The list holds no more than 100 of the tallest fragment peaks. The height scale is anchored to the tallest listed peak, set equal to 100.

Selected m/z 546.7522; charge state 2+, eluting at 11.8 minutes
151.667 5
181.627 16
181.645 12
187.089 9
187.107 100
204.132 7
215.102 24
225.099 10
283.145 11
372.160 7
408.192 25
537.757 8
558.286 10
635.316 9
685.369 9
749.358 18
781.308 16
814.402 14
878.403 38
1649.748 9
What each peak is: 408.192 (y3), 635.316 (y5), 749.358 (y6), 878.403 (y7), 215.102 (b2), 814.402 (y7-CH4SO), 187.107 (a2)
Best match: DVENNLNM(ox)K
P(correct): 99%
Modified residues: oxidation on M8 | Monoisotopic mass: 1091.4917 Da | Precursor mass error: -1.7 ppm | Backbone bonds with an ion: 4 of 8 | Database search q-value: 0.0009 | Protein match: Histidine biosynthesis trifunctional protein (HIS4, P00815) | Protein's organism: Saccharomyces cerevisiae | Observed mass: 1091.490 Da | Stretches of unproven order: D1-V2, N5-L6, N7-K9

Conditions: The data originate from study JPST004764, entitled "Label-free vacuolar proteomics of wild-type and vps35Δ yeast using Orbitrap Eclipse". Species: Saccharomyces cerevisiae. Conditions of this sample: strain: BY4741; material: isolated vacuoles; genotype: wild type; time: stationary phase. The peptides result from digestion with trypsin. Fragmentation by HCD; spectra measured on Orbitrap Eclipse.